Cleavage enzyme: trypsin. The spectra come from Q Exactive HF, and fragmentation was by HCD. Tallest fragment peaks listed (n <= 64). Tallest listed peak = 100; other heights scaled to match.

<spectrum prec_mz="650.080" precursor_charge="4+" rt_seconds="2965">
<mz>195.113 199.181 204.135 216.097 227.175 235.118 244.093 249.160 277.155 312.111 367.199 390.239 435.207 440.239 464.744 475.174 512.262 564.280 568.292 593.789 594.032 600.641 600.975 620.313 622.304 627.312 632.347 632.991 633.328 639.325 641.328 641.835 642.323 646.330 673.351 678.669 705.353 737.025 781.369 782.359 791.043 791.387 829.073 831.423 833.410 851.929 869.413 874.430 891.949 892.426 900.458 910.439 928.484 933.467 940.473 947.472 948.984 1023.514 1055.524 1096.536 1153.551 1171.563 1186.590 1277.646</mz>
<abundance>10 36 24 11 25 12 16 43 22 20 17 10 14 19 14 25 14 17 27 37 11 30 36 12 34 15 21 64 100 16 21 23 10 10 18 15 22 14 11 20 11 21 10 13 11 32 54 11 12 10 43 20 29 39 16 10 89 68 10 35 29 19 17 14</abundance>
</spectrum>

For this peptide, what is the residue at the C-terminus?
Arginine [R].

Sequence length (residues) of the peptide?
The peptide has 21 residues.

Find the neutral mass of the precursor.
Neutral mass = 4 × (m/z − 1.00728) = 2596.291 Da.

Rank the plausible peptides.
LLYC[+71.0371]HPPPGRDPVTFQHQHQR
Estimated probability: 85%
Other candidates: none

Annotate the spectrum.
440.239 y3 | 568.292 y4 | 705.353 y5 | 833.410 y6 | 1277.646 y10 | 639.325 y10++ | 851.929 y14++ | 900.458 y15++ | 600.641 y15+++ | 948.984 y16++ | 632.991 y16+++ | 678.669 y17+++ | 791.043 y19+++ | 227.175 b2 | 390.239 b3 | 564.280 b4 | 891.949 y15-NH3++ | 940.473 y16-NH3++ | 874.430 b15-NH3++ | 199.181 a2 | 475.174 internal YC[+71.0371]H | 620.313 internal PPPGRD | 600.975 y15+++ isotope | 633.328 y16+++ isotope